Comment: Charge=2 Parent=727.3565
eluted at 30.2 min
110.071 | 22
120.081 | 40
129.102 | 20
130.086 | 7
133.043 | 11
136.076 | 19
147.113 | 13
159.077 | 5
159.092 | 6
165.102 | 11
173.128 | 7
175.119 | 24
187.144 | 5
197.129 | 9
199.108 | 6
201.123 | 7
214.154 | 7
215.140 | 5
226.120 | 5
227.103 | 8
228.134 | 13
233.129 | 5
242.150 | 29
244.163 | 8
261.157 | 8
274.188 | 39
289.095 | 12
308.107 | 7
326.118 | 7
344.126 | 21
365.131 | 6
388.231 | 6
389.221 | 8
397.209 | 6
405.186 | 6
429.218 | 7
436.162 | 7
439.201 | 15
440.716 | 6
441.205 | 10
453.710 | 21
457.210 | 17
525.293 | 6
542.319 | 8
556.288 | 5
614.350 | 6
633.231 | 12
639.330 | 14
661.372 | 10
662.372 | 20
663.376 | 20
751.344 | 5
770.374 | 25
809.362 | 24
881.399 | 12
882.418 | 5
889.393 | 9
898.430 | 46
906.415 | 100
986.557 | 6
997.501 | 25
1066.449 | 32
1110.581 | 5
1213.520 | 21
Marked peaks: y1 +R 175.119, y4 +AAA 388.231, y5 +H 525.293, y6 +N 639.330, y7 +M 770.374, y8 +Q 898.430, y9 +V 997.501, y10 +L 1110.581, b3 +C[Pyro-carbamidomethyl]VT 344.126, b4 +L 457.210, b5 +V 556.288, y8-NH3 881.399, y8-NH3++ 441.205, b3-H2O 326.118, b4-H2O 439.201, a4 429.218, H immonium 110.071
Best candidate: C[Pyro-carbamidomethyl]VTLVQMNHAAAR
Posterior probability: 0.70
Measured neutral mass: 1452.698 Da

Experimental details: Sample from Homo sapiens. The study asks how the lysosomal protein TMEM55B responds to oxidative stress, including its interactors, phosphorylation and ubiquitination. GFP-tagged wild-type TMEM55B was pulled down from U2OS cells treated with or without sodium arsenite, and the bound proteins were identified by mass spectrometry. Experimental condition: strain: U2OS; material: cells; genotype: TMEM55B wild type-GFP expression (adenovirus); extract: GFP pull-down, gel band, chymotrypsin digest. Acquisition details: instrument Orbitrap Fusion Lumos, fragmentation HCD.